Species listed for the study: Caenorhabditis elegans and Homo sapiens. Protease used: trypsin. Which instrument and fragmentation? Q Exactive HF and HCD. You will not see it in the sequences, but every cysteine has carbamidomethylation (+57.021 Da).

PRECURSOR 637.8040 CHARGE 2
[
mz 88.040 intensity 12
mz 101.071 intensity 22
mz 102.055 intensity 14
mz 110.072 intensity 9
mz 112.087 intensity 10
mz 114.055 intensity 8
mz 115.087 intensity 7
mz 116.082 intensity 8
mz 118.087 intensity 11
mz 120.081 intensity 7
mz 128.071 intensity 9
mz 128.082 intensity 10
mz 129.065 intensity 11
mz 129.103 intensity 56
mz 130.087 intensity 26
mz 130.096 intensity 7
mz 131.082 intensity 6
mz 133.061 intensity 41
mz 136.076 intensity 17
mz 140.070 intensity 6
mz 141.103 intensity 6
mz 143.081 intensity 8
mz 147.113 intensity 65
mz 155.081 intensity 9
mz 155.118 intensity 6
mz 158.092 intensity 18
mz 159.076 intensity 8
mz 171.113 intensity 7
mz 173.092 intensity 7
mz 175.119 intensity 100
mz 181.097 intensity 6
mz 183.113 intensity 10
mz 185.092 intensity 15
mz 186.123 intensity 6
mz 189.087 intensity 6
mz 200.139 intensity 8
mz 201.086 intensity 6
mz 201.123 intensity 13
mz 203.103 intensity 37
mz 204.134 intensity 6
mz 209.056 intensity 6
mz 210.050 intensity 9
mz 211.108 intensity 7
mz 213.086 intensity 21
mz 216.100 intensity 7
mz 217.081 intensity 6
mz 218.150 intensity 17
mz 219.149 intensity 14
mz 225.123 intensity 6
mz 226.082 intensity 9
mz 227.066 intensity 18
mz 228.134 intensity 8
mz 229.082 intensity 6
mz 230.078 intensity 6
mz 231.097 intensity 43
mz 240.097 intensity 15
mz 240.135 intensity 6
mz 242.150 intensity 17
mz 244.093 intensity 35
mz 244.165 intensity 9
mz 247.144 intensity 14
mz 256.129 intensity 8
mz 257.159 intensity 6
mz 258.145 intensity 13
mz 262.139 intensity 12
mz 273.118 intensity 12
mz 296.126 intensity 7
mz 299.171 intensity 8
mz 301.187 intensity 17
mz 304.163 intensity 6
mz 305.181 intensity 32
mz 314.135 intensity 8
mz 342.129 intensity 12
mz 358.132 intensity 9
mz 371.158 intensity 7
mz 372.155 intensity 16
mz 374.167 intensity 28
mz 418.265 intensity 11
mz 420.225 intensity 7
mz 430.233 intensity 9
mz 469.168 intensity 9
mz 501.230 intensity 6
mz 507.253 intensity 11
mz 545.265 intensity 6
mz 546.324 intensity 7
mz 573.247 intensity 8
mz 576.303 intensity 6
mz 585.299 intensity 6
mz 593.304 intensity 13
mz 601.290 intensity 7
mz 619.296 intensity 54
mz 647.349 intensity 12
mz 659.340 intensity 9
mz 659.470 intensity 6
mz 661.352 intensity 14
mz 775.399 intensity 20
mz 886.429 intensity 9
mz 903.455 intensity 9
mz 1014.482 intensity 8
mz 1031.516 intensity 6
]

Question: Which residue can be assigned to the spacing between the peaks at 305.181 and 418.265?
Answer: Spacing 113.084 -> leucine or isoleucine (L/I), residue mass 113.084.

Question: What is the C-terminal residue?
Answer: K (lysine).

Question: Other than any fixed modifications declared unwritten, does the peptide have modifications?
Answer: Modifications to report: none.

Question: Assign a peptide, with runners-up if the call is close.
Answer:
1) DQQQNDQLSAK (very high)

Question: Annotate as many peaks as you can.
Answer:
ion	m/z
y1	147.113
y2	218.150
y3	305.181
y4	418.265
y5	546.324
y6	661.352
y7	775.399
y8	903.455
y9	1031.516
b2	244.093
b3	372.155
y1-H2O	129.103
y1-NH3	130.087
y2-H2O	200.139
y2-NH3	201.123
y8-NH3	886.429
y9-NH3	1014.482
y9-H2O²⁺	507.253
b2-H2O	226.082
b2-NH3	227.066
a1	88.040
a2	216.100
Imm-Q	101.071

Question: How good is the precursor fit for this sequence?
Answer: Expected m/z 637.8022; deviation +2.8 ppm.

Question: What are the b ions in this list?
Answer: b2 and b3.